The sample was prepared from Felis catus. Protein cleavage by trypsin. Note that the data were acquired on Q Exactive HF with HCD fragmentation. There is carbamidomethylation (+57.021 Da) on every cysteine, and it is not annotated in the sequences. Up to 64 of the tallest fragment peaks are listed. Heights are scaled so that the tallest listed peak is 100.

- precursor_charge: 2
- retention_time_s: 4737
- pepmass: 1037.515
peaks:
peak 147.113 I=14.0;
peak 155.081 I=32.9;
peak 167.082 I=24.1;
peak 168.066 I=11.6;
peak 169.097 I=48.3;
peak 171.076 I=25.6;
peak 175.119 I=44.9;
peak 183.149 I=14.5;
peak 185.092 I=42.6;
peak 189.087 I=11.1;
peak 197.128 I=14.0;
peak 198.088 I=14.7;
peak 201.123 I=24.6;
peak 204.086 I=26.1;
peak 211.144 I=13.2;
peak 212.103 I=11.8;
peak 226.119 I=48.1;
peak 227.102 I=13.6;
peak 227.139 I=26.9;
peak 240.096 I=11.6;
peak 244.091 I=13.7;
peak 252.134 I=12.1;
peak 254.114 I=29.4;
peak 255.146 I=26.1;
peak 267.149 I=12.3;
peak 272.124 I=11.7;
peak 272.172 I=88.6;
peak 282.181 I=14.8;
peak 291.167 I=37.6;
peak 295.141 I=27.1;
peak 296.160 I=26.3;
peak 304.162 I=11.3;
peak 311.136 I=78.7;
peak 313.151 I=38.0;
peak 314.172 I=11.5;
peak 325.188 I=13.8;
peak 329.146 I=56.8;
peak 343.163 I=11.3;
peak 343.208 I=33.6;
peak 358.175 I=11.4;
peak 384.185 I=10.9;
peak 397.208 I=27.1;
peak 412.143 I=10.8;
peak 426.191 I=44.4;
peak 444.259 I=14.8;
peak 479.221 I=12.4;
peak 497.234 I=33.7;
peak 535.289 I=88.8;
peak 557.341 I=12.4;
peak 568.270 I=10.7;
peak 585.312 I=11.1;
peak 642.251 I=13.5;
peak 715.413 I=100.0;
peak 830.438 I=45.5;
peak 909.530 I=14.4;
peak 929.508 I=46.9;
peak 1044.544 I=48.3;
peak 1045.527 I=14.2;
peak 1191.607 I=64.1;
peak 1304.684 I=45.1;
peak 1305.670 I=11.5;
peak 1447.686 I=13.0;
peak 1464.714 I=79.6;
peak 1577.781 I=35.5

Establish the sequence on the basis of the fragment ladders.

The precursor m/z of 1037.515 at charge 2+ translates to a neutral mass of 2073.015 Da.

In the y series, reading runs from the C-terminus and begins at water plus a proton (19.018):
y1 175.119: +156.101 = R
y2 272.172: +97.053 = P
y3 343.208: +71.036 = A
y4 444.259: +101.051 = T
y5 557.341: +113.082 = L/I
y7 715.413: +158.072 = a gap that could be A + S, or G + T
y8 830.438: +115.025 = D
y9 929.508: +99.070 = V
y10 1044.544: +115.036 = D
y11 1191.607: +147.063 = F
y12 1304.684: +113.077 = L/I
y13 1464.714: +160.030 = C(+57.02)
y14 1577.781: +113.067 = L/I
Final y -> MH+: 496.24 = a gap of unknown composition

Beginning at a proton (1.007), read the b ions from the N-terminus:
b2 185.092: +184.085 = a gap that could be P + S
b3 272.124: +87.032 = S
b4 329.146: +57.022 = G
b6 497.234: +168.088 = a gap that could be A + P

These singly charged ions give only part of the sequence: [184.085]SG[168.088]LCLFDVD[158.072]LTAPR. L is written for L/I.

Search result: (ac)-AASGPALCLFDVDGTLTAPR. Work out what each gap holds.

(ac)-AA accounts for the 184.085 gap (calc. 184.085).
PA accounts for the 168.088 gap (calc. 168.090).
GT accounts for the 158.072 gap (calc. 158.069).
Calculated mass 2073.020 Da; observed 2073.015 Da.

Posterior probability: 99%
Peak labels:
  175.119 y1
  272.172 y2
  343.208 y3
  444.259 y4
  557.341 y5
  715.413 y7
  830.438 y8
  929.508 y9
  1044.544 y10
  1191.607 y11
  1304.684 y12
  1464.714 y13
  1577.781 y14
  185.092 b2
  272.124 b3
  329.146 b4
  497.234 b6
  255.146 y2-NH3
  1447.686 y13-NH3
  167.082 b2-H2O
  254.114 b3-H2O
  311.136 b4-H2O
  479.221 b6-H2O
  155.081 internal-GP
  169.097 internal-PA
  226.119 internal-GPA
  282.181 internal-PAL
  313.151 internal-ASGP